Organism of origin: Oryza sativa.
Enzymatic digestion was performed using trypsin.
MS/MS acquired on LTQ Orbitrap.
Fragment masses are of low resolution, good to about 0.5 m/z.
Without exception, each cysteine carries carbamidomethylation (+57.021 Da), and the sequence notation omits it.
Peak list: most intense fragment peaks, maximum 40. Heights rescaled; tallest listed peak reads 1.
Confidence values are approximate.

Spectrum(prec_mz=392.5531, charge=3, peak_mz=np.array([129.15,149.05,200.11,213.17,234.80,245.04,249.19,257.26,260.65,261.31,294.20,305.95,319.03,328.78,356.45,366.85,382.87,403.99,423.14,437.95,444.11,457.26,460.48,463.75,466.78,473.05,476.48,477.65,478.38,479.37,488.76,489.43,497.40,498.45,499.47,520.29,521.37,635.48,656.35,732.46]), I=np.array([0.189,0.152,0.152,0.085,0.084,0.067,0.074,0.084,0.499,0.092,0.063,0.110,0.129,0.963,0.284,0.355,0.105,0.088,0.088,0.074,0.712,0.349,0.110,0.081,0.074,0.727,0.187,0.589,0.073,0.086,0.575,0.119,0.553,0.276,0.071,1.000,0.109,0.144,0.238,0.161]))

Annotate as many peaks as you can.
- 423.14: y3 +YLK
- 520.29: y4 +P
- 635.48: y5 +D
- 732.46: y6 +P
- 366.85: y6 2+
- 488.76: y8 2+ +PF
- 200.11: b2 +AK
- 149.05: b3 2+ +P
- 444.11: b4 +F
- 656.35: b6 +PD
- 328.78: b6 2+
- 129.15: y1-H2O
- 521.37: y4 isotope

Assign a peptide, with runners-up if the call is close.
1. AKPFPDPYLK, 99%

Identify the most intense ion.
mz=520.29; ion=y4; description=the last 4 residues (PYLK), charge 1+